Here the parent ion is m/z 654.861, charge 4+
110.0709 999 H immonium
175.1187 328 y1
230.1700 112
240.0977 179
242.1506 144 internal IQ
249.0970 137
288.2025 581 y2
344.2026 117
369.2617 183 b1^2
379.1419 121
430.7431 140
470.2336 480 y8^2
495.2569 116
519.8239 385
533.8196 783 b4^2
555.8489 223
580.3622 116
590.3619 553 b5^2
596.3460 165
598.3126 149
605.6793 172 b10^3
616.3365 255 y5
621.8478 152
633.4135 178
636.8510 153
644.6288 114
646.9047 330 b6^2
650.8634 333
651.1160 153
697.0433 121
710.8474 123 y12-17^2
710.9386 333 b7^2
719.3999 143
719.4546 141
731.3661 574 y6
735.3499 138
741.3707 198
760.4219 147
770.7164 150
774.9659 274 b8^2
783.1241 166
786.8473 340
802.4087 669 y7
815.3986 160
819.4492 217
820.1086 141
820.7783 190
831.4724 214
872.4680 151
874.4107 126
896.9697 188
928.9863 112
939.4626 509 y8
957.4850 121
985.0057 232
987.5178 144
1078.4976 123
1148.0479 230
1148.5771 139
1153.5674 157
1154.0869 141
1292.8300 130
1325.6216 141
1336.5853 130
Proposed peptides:
1. [TMTpro]-K[TMTpro]AEELIQQEHADQAEIR (prob. 99%)
Calculated mass: 2615.4164 Da; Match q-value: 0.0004; From protein: Interferon-induced protein with tetratricopeptide repeats 2 (IFIT2, P09913); Protein's organism: Homo sapiens; Precursor neutral mass: 2615.415 Da; Order not fixed by the main ion series: A2-E4, Q13-E15

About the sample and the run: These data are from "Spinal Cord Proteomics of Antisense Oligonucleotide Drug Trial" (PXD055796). Material from Homo sapiens was analysed. Experimental condition: run type: fraction series; material: spinal cord tissue; extract: high-pH reversed-phase peptide fraction; fraction: 60. Peptides were generated by digestion with trypsin. The instrument was Orbitrap Astral, and the fragmentation method was HCD.